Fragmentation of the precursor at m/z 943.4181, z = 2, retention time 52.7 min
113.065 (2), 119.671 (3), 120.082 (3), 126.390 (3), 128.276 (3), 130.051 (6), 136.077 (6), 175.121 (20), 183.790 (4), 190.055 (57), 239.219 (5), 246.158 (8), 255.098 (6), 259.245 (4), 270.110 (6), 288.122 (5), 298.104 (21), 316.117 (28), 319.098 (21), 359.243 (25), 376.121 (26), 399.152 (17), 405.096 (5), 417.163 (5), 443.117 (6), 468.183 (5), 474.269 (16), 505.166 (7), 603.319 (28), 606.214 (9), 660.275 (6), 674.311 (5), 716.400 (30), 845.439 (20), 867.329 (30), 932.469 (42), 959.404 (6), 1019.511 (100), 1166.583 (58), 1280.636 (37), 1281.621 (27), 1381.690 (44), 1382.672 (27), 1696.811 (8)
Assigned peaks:
| m/z | ion |
|---|---|
| 175.12 | y1 +R |
| 246.16 | y2 +A |
| 359.24 | y3 +L |
| 474.27 | y4 +D |
| 603.32 | y5 +E |
| 716.40 | y6 +I |
| 845.44 | y7 +E |
| 932.47 | y8 +S |
| 1019.51 | y9 +S |
| 1166.58 | y10 +F |
| 1280.64 | y11 +N |
| 1381.69 | y12 +T |
| 190.06 | b1 +(+42.01)-M(+15.99) |
| 319.10 | b2 +E |
| 376.12 | b3 +G |
| 505.17 | b4 +E |
| 606.21 | b5 +T |
| 867.33 | b7 +NF |
| 255.10 | b2-CH4SO |
| 270.11 | int GET-H2O |
| 288.12 | int GET |
| 298.10 | int EGE-H2O |
| 316.12 | int EGE |
| 417.16 | int EGET |
| 120.08 | imm. F |
Possible identities:
- (+42.01)-M(+15.99)EGETNFSSEIEDLAR 0.99
Mods: acetylation on the N-terminus and oxidation on M1
Cleavages seen: 15 of 15
Protein: Mesoderm induction early response protein 1 (MIER1, Q8N108)
Protein's organism: Homo sapiens
Order not fixed by the main ion series: none

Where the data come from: Organism of origin: Homo sapiens. Fragmentation method: HCD.